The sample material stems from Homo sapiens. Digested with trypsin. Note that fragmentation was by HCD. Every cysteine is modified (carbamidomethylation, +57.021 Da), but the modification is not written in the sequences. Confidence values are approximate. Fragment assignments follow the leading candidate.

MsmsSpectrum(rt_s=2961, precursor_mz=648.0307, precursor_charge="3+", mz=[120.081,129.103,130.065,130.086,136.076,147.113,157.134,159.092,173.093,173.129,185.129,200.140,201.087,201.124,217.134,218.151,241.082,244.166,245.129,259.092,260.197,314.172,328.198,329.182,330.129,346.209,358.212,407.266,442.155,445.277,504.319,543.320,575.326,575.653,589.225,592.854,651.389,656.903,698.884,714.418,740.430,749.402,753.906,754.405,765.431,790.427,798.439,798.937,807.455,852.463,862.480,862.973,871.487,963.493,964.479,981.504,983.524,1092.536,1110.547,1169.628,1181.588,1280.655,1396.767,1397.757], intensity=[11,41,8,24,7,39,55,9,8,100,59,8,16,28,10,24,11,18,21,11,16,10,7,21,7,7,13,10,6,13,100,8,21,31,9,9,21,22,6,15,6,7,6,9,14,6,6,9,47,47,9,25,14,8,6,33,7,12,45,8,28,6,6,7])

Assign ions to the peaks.
129.103: y1-H2O+, 130.086: y1-NH3+, 147.113: y1+, 159.092: immonium W, 173.129: a2+, 200.140: y2-H2O+, 201.124: b2+, 218.151: y2+, 328.198: y3-H2O+, 329.182: b3+, 346.209: y3+, 445.277: y4+, 543.320: y9++, 592.854: y10++, 656.903: y11++, 714.418: y12++, 749.402: b12++, 790.427: b13-NH3++, 798.439: y7-H2O+, 798.937: b13++, 807.455: y13++, 862.480: y14-H2O++, 862.973: b14++, 871.487: y14++

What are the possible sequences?
SLQWDKVLRLEEVQAK, 99%

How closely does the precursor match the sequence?
The m/z should be 648.0301 in theory, so the error is +1.0 ppm.

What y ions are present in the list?
y1, y2, y3, y4, y9, y10, y11, y12, y13 and y14.

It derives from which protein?
N-acetylgalactosamine kinase (GALK2, Q01415), residues 259 to 274.